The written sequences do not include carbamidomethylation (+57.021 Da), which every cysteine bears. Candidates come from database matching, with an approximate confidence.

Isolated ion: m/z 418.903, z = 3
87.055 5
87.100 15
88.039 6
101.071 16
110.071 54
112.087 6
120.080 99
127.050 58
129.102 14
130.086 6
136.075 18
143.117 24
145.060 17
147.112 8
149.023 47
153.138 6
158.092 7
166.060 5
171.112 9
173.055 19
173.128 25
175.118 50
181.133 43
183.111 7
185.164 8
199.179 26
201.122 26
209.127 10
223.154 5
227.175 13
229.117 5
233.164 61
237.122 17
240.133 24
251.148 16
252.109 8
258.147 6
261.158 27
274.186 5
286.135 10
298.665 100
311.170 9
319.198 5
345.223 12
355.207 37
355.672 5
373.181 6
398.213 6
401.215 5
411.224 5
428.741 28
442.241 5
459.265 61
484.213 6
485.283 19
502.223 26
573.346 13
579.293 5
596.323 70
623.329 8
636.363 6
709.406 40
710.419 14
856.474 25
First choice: GDILFLHNAVR [99%]
PTMs: none
Formula: C57H91N17O15
Matched intensity: 68%
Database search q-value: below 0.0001
Taxon: Phaeodactylum tricornutum
Residues the ladder does not order: G1-D2
Fragment assignments:
87.055 5 imm(N)
87.100 15 ?
88.039 6 imm(D)
101.071 16 ?
110.071 54 imm(H)
112.087 6 imm(R-17)
120.080 99 imm(F)
127.050 58 ?
129.102 14 ?
130.086 6 ?
136.075 18 ?
143.117 24 internal AV-28
145.060 17 a2
147.112 8 ?
149.023 47 ?
153.138 6 ?
158.092 7 y1-17
166.060 5 ?
171.112 9 internal AV
173.055 19 b2
173.128 25 ?
175.118 50 y1
181.133 43 ?
183.111 7 ?
185.164 8 ?
199.179 26 internal IL-28
201.122 26 internal DI-28
209.127 10 ?
223.154 5 internal LH-28
227.175 13 internal IL
229.117 5 internal DI
233.164 61 internal LF-28
237.122 17 ?
240.133 24 ?
251.148 16 internal LH
252.109 8 internal HN
258.147 6 a3
261.158 27 internal LF
274.186 5 y2
286.135 10 b3
298.665 100 y5^2+
311.170 9 ?
319.198 5 ?
345.223 12 y3
355.207 37 y6^2+
355.672 5 ?
373.181 6 ?
398.213 6 internal FLH
401.215 5 ?
411.224 5 ?
428.741 28 y7^2+
442.241 5 y4-17
459.265 61 y4
484.213 6 ?
485.283 19 y8^2+
502.223 26 ?
573.346 13 ?
579.293 5 y5-17
596.323 70 y5
623.329 8 ?
636.363 6 ?
709.406 40 y6
710.419 14 ?
856.474 25 y7

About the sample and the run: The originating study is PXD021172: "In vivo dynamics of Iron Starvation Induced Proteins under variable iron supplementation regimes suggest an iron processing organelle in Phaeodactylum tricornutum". This one is from Phaeodactylum tricornutum. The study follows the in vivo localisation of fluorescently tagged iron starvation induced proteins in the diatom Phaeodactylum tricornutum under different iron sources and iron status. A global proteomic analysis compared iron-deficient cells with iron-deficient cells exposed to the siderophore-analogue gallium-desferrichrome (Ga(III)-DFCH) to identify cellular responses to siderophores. Digestion was done with trypsin. The instrument was Q Exactive Plus.